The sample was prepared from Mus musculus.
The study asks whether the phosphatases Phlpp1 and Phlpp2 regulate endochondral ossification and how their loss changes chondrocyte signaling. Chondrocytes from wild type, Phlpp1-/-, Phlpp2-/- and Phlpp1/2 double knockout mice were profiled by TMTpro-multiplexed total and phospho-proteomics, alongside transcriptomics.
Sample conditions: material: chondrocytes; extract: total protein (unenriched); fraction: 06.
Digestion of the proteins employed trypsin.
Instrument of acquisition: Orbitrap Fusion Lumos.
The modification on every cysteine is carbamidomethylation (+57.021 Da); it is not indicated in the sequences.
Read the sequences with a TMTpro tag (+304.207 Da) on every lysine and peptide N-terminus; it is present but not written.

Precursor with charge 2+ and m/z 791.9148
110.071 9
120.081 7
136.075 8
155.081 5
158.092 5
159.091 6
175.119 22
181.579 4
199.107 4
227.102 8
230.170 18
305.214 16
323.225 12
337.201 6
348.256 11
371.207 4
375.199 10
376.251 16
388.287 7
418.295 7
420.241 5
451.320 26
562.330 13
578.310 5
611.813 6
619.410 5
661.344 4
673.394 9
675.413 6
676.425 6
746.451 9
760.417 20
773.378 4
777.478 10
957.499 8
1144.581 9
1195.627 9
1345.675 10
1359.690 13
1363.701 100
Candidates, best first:
- AWIAVM(ox)SEAER (prob. 0.99)
Calculated monoisotopic mass: 1581.8146 Da; Matched intensity: 28%; Bonds covered: 6 of 10; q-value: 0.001; Protein match: Protein kinase C and casein kinase substrate in neurons protein 2 (Pacsin2, Q9WVE8)
Fragment ions:
110.071 9 unknown
120.081 7 unknown
136.075 8 unknown
155.081 5 unknown
158.092 5 y1-NH3+
159.091 6 Imm-W
175.119 22 y1+
181.579 4 unknown
199.107 4 unknown
227.102 8 unknown
230.170 18 unknown
305.214 16 cleaved tag
323.225 12 unknown
337.201 6 unknown
348.256 11 a1+
371.207 4 internal-WIA
375.199 10 y3+
376.251 16 b1+
388.287 7 unknown
418.295 7 unknown
420.241 5 unknown
451.320 26 unknown
562.330 13 b2+
578.310 5 unknown
611.813 6 unknown
619.410 5 unknown
661.344 4 unknown
673.394 9 unknown
675.413 6 b3+
676.425 6 unknown
746.451 9 b4+
760.417 20 unknown
773.378 4 y7-CH4SO+
777.478 10 unknown
957.499 8 y9-CH4SO+
1144.581 9 unknown
1195.627 9 unknown
1345.675 10 unknown
1359.690 13 unknown
1363.701 100 unknown